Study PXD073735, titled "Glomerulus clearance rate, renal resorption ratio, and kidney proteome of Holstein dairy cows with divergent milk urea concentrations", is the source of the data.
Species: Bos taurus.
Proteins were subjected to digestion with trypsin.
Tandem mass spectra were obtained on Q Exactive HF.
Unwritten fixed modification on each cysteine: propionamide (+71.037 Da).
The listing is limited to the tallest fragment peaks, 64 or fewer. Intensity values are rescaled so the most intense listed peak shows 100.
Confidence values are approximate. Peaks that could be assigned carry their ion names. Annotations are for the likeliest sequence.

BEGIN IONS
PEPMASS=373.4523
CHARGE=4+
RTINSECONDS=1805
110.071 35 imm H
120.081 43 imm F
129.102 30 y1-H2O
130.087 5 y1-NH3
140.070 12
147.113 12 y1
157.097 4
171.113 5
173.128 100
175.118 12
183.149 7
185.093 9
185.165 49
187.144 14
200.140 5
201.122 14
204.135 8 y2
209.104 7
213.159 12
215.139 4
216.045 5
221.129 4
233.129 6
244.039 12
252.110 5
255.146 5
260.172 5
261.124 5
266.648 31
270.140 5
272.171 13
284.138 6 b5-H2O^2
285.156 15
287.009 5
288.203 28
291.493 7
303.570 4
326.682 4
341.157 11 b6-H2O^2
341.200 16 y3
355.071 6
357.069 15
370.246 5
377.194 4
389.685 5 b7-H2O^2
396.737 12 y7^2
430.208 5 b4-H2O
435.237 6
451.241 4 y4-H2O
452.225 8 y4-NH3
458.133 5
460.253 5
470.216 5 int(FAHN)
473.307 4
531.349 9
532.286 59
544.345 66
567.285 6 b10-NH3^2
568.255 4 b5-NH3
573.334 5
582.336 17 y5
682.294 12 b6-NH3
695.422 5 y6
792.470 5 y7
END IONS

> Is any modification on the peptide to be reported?
No, none.

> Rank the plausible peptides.
QTFAHNPLLQHGK
Chance of being right: 99%

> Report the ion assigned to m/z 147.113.
Ion: y1. m/z: 147.113. Corresponds to the last residue (K), charge 1+.

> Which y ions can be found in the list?
y1, y2, y3, y5, y6 and y7.

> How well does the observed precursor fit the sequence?
Theory gives m/z 373.4520; the error is then +0.7 ppm.

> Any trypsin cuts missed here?
None.